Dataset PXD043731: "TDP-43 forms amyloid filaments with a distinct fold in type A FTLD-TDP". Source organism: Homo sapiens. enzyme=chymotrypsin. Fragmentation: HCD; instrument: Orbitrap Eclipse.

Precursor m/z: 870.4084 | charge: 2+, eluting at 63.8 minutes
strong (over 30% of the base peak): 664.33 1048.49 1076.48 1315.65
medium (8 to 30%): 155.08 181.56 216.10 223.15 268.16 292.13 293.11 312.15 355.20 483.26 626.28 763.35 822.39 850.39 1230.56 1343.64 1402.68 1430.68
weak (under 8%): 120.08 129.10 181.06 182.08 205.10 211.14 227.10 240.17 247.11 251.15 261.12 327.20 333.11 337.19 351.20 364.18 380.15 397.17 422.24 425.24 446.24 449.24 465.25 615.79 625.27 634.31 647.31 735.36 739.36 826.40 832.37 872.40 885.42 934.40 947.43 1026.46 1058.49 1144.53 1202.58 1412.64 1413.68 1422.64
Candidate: GFIC[Carbamidomethyl]RESPEPGLSQY (0.99)
Modifications: carbamidomethylation on C4; Mass error: +2.2 ppm; Precursor neutral mass: 1738.802 Da; Residues the ladder does not order: G1-F2, C4-R5, P8-E9, P10-G11
Identified fragments:
182.08	y1
397.17	y3
664.33	y6
1422.64	y12
205.10	b2
634.31	b5
763.35	b6
850.39	b7
1076.48	b9
1230.56	b11
615.79	b11++
1343.64	b12
1430.68	b13
292.13	y2-H2O
293.11	y2-NH3
380.15	y3-NH3
647.31	y6-NH3
832.37	b7-H2O
735.36	a6
822.39	a7
1048.49	a9
1315.65	a12
1402.68	a13
155.08	int PG
216.10	int SQ
227.10	int PE
268.16	int PGL
355.20	int PGLS
483.26	int PGLSQ
120.08	imm(F)